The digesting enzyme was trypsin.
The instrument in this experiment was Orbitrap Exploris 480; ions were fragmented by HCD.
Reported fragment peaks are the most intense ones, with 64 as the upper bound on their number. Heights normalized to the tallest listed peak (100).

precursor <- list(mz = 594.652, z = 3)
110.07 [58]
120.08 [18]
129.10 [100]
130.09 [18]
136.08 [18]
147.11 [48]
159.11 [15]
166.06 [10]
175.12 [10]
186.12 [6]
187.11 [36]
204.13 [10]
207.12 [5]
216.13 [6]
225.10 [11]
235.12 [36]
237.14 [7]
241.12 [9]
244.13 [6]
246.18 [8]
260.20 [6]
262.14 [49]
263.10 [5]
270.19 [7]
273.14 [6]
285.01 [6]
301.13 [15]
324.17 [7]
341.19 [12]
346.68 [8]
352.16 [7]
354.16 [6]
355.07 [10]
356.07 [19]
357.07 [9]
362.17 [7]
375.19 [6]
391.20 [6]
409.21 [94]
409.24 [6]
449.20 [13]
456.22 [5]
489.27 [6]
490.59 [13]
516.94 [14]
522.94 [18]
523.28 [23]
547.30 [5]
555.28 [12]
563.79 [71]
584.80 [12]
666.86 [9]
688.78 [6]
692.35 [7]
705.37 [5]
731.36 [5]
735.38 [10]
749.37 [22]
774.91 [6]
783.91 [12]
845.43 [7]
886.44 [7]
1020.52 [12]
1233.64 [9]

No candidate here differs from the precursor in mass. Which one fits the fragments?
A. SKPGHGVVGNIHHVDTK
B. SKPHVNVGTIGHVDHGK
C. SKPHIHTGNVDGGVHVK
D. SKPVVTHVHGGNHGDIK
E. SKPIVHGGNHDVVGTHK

Pick B, SKPHVNVGTIGHVDHGK.

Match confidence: 99%
Ion assignments: 110.07 imm. H | 129.10 y1-H2O+ | 130.09 y1-NH3+ | 147.11 y1+ | 186.12 y2-H2O+ | 187.11 y2-NH3+ | 204.13 y2+ | 216.13 b2+ | 324.17 y3-NH3+ | 341.19 y3+ | 346.68 y6++ | 352.16 int HVD | 375.19 y7++ | 456.22 y4+ | 490.59 y14+++ | 522.94 y15+++ | 523.28 y15+++ 13C | 547.30 int PHVNV | 555.28 y5+ | 666.86 y13++ | 692.35 y6+ | 731.36 y7-H2O+ | 735.38 y14++ | 749.37 y7+ | 774.91 y15-H2O++ | 783.91 y15++ | 845.43 y8-NH3+ | 1020.52 y10+ | 1233.64 y12+